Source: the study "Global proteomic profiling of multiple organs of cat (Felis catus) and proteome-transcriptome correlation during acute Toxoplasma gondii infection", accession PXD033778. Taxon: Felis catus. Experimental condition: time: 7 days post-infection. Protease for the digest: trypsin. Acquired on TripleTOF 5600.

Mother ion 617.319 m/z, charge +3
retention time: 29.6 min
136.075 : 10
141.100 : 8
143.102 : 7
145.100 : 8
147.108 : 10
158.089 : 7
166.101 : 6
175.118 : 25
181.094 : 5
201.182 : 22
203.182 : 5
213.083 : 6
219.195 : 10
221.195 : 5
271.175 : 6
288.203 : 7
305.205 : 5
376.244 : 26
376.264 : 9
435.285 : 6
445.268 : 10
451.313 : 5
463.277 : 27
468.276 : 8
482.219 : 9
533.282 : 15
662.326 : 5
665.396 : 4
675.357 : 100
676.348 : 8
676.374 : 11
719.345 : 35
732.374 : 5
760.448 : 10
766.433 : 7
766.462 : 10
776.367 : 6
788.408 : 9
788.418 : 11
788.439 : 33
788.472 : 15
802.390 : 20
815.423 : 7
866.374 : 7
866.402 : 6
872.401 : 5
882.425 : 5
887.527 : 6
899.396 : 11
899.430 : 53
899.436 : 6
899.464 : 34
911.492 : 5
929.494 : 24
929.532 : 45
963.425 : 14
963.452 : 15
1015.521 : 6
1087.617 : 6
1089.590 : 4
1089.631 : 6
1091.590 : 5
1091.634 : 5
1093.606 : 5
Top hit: [+304.2054]-ASPDLVPM[+15.9949]GEWTAR
Confidence: very high, 99%
Other possibilities: -
PTMs: an iTRAQ 8-plex tag on the N-terminus and oxidation on M8 | Chemical formula: C74[13C]7H128N21[15N]O25S | Theoretical neutral mass: 1848.9347 Da
Explained peaks: 675.357 is b4+, 899.430 is y8-CH4SO+, 719.345 is y6+, 788.439 is b5+, 463.277 is b2+, 376.244 is b1+, 175.118 is y1+, 533.282 is y4+, 963.425 is y8+, 760.448 is a5+, 445.268 is b2-H2O+, 482.219 is y8++, 158.089 is y1-NH3+, 866.374 is y7+, 887.527 is b6+, 435.285 is a2+, 662.326 is y5+